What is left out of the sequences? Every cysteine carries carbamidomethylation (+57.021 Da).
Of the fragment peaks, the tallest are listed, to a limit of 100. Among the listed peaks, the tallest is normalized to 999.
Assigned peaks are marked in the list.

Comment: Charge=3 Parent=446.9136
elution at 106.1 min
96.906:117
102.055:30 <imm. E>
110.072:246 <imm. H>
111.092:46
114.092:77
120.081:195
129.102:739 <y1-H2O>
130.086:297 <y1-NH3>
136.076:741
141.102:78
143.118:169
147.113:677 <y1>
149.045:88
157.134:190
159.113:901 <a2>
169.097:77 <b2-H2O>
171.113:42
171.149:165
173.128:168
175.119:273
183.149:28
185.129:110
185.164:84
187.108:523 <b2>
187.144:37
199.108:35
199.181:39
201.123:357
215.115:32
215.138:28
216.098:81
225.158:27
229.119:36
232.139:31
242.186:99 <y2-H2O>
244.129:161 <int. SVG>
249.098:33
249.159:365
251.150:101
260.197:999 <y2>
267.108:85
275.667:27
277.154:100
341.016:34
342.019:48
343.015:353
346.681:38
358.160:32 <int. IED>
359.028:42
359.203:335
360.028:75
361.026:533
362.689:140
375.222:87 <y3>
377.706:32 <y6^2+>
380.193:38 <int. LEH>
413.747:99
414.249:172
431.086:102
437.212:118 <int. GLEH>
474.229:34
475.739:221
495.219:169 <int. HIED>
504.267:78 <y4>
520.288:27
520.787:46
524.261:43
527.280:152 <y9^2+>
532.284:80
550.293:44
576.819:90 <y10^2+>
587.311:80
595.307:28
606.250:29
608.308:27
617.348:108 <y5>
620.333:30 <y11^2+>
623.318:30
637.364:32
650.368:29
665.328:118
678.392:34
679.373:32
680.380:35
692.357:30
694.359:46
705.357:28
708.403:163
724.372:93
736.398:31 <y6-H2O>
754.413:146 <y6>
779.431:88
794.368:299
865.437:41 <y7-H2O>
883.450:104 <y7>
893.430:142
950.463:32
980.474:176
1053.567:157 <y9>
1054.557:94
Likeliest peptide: VSVGLEHIEDIK
How sure: confident, 99%
Modifications: none
Calculated monoisotopic mass: 1337.7191 Da
Precursor error: -0.1 ppm
Explained intensity: 43%
Bonds covered: 10 of 11
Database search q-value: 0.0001

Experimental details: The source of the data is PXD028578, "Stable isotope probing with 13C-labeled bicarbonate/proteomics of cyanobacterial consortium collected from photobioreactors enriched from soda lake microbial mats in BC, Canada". Sample conditions: organism: cyanobacterial consortium (Candidatus Phormidium alkaliphilum with heterotrophic bacteria); material: cell pellet; treatment: 13C-bicarbonate (2% 13C); setting: stirred photobioreactor, 16:8 h light:dark. Peptides were generated by digestion with trypsin. Data were collected with HCD fragmentation on Q Exactive.